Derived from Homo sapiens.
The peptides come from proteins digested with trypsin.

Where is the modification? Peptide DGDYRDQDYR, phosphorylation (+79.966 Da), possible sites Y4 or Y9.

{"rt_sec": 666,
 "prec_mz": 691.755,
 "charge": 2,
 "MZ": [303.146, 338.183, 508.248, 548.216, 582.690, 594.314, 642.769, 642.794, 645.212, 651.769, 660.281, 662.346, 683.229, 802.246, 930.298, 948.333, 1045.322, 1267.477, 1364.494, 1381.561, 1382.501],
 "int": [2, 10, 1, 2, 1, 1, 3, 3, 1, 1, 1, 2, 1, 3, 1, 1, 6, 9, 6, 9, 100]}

Y4 accounts for y2 at 338.183, b6 at 802.246 and b8 at 1045.322, which Y9 cannot do. The location is Y4: DGDY[Phospho]RDQDYR.

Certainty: 0.99
Annotation: 338.183 y2; 548.216 y7^2+; 642.769 parent-98^2+; 802.246 b6; 930.298 b7; 1045.322 b8; 1267.477 y9; 1382.501 parent